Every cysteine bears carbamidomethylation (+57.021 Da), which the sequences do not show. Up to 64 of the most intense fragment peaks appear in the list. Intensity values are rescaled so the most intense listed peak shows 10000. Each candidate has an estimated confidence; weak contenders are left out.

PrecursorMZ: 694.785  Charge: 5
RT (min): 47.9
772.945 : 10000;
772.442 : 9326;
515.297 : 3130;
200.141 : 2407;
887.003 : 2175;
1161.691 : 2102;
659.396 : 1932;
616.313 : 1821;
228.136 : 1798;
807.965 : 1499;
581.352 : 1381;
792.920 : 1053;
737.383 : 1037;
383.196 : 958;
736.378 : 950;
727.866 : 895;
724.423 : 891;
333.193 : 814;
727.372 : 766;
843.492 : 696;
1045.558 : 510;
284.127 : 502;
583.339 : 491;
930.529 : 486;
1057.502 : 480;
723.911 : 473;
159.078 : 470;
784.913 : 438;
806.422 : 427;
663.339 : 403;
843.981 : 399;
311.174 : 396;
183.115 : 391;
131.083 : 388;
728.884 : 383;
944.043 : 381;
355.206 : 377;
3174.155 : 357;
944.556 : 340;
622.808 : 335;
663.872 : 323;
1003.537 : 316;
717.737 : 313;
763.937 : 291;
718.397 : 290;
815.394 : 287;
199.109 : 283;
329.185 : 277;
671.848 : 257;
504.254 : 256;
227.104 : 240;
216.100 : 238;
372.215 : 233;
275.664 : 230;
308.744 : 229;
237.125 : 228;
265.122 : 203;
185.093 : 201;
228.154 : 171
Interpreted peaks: 355.206 y3, 1161.691 y10, 581.352 y10++, 659.396 y12++, 723.911 y13++, 772.442 y14++, 515.297 y14+++, 807.965 y15++, 843.492 y16++, 887.003 y17++, 228.136 b2, 329.185 b3, 736.378 b14++, 792.920 b15++, 763.937 y14-NH3++, 311.174 b3-H2O, 663.339 b13-H2O++, 727.372 b14-H2O++, 727.866 b14-NH3++, 1003.537 b20-H2O++, 200.141 a2, 185.093 int(PS), 199.109 int(PE-CO), 227.104 int(PE), 237.125 int(TY-CO), 265.122 int(TY), 284.127 int(PEG), 383.196 int(PEGV), 772.945 y14++ M+1
Proposed peptide: NLTYFGVVHGPSAQLLSAAPEGVPLAQRQLHAK (90%)
Molecular formula: C157H249N45O44 | Bond coverage: 12 of 32 | Source protein: WD repeat-containing protein 54 (WDR54, Q9H977) | Location: 30-62 | Taxon: Homo sapiens | Measured neutral mass: 3468.889 Da
Another precursor seems to contribute: SAGEDTFVHIWK [z=2] - 159.078 b2, 216.100 b3, 333.193 y2, 583.339 y4, 930.529 y7, 1045.558 y8, 1057.502 b10

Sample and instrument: The sample comes from Homo sapiens. The proteins had been digested by trypsin. Peptides were fragmented with HCD.